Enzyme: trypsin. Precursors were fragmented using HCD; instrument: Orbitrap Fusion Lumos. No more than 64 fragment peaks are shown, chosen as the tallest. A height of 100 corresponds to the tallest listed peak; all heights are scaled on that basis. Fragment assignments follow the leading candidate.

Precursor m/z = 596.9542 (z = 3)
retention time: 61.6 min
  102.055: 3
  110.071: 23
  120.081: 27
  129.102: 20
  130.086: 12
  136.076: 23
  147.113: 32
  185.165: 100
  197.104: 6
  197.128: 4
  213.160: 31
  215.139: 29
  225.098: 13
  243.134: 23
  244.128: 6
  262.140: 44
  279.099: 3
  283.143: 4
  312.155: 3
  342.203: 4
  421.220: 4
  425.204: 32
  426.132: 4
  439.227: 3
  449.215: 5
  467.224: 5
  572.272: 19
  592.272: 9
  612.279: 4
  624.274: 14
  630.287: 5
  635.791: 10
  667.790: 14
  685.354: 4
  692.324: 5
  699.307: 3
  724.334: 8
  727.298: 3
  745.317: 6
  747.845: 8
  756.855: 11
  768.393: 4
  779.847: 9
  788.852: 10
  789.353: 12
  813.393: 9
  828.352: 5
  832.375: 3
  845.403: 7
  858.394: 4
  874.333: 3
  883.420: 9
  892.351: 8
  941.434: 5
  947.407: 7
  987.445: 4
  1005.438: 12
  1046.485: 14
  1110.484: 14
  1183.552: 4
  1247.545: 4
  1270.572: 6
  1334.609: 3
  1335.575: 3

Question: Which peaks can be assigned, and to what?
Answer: 147.11 (y(1) +K) | 262.14 (y(2) +D) | 425.20 (y(3) +Y) | 572.27 (y(4) +F) | 685.35 (y(5) +I) | 1110.48 (y(8) +YDM(+15.99)) | 1247.55 (y(9) +H) | 624.27 (y(9)^2) | 667.79 (y(10)^2 +S) | 724.33 (y(11)^2 +L) | 788.85 (y(12)^2 +E) | 845.40 (y(13)^2 +L) | 213.16 (b(2) +VL) | 342.20 (b(3) +E) | 129.10 (y(1)-H2O) | 130.09 (y(1)-NH3) | 244.13 (y(2)-H2O) | 768.39 (y(6)-CH4SO) | 883.42 (y(7)-CH4SO) | 1046.49 (y(8)-CH4SO) | 592.27 (y(9)-CH4SO^2) | 1270.57 (y(10)-CH4SO) | 635.79 (y(10)-CH4SO^2) | 756.86 (y(12)-CH4SO^2) | 779.85 (y(12)-H2O^2) | 813.39 (y(13)-CH4SO^2) | 185.17 (a(2)) | 197.10 (int(SH-CO)) | 215.14 (int(LE-CO)) | 225.10 (int(SH)) | 243.13 (int(LE)) | 279.10 (int(YD)) | 426.13 (int(YDM(+15.99))) | 467.22 (int(ELSH)) | 102.06 (imm(E)) | 110.07 (imm(H)) | 120.08 (imm(F)) | 136.08 (imm(Y)) | 789.35 (y(12)^2 iso1)

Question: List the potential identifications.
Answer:
1) VLELSHYDM(+15.99)IFYDK | 99%

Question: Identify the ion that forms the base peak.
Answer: m/z 185.165 is assigned as a(2), that is, the first 2 residues (VL), charge 1+, minus CO.

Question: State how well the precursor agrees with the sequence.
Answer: The calculated m/z equals 596.9553; accordingly, the error equals -1.8 ppm.

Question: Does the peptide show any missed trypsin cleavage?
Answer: No missed sites.